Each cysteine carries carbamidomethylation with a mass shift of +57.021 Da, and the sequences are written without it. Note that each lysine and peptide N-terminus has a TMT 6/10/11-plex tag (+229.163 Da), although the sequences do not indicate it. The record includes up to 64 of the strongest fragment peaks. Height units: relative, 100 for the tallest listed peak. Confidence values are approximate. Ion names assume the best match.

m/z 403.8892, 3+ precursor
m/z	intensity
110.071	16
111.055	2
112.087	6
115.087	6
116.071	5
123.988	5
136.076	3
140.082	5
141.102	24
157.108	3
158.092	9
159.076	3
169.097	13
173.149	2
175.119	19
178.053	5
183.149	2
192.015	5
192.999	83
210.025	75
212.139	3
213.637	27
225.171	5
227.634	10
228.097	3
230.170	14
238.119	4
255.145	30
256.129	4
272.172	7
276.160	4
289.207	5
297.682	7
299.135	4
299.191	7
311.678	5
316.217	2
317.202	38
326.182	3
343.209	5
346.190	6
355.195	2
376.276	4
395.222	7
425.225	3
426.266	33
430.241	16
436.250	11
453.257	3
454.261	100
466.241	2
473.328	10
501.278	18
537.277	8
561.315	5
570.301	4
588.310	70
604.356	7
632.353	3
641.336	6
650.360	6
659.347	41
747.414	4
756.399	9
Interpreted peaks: 110.071 (imm(H)); 112.087 (imm(R-NH3)); 141.102 (internal PA-CO); 157.108 (y1-H2O); 158.092 (y1-NH3); 159.076 (internal AS); 169.097 (internal PA); 175.119 (y1); 227.634 (b2 2+); 230.170 (cleaved tag); 238.119 (internal PAS-H2O); 255.145 (y2-NH3); 256.129 (internal PAS); 272.172 (y2); 276.160 (b3 2+); 289.207 (a1); 311.678 (b4 2+); 317.202 (b1); 326.182 (y3-NH3); 343.209 (y3); 346.190 (b5-H2O 2+); 355.195 (b5 2+); 425.225 (b7-H2O 2+); 426.266 (a2); 430.241 (y4); 436.250 (b2-H2O); 454.261 (b2); 501.278 (y5); 570.301 (y6-H2O); 588.310 (y6); 641.336 (y7-H2O); 659.347 (y7); 756.399 (y8)
Sequences that fit:
#1 SHPASASAPR, probability 0.99
Elemental formula: C48[13C]4H85N16[15N]O16
Monoisotopic mass: 1208.6465 Da
Explained intensity: 63%
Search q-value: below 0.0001
Protein: Membrane progesterone receptor epsilon (Paqr9, Q6TCG2)
Position in protein: 23-32
Species: Mus musculus
Observed mass: 1208.646 Da
Order not shown by the fragments: none

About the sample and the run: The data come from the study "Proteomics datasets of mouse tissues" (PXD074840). Organism: Mus musculus. Sample details: strain: C57BL/6N; sex: male and female mixed in TMT set. Protein cleavage by trypsin. MS2 spectra: HCD, acquired on Orbitrap Exploris 240.